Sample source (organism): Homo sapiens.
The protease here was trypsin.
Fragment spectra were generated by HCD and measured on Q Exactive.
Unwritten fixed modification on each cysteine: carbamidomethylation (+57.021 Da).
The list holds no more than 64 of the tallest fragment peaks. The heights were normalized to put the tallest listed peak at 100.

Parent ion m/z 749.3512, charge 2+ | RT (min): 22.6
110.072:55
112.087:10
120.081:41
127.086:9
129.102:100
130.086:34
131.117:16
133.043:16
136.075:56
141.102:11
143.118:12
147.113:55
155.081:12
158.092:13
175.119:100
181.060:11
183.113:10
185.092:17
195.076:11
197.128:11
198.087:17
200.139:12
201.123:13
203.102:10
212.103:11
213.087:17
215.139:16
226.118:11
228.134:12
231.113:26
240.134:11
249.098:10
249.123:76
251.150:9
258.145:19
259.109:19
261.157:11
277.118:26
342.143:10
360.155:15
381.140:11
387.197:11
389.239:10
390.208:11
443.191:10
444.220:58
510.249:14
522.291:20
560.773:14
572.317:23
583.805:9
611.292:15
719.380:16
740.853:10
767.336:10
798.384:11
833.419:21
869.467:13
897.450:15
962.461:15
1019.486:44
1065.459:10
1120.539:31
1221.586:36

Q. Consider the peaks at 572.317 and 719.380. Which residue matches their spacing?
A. Spacing 147.063 -> phenylalanine (F), residue mass 147.068.

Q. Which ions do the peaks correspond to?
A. [(175.119, "y1+"), (249.123, "a2+"), (444.220, "y4+"), (1019.486, "y9+"), (120.081, "imm F"), (1221.586, "y11+"), (1120.539, "y10+"), (277.118, "b2+"), (572.317, "y5+"), (833.419, "y7+"), (259.109, "b2-H2O+"), (185.092, "int. PD-CO"), (213.087, "int. PD"), (719.380, "y6+"), (360.155, "b3-H2O+"), (611.292, "y11++"), (962.461, "y8+"), (510.249, "y9++"), (560.773, "y10++"), (158.092, "y1-NH3+"), (155.081, "int. GP"), (387.197, "y3+"), (112.087, "imm R-NH3"), (203.102, "int. TT"), (127.086, "int. GP-CO")]

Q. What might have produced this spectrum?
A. EFTTGENFKGPDR, 0.99

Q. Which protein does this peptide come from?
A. Sulfhydryl oxidase 2 (QSOX2, Q6ZRP7), residues 151 to 163.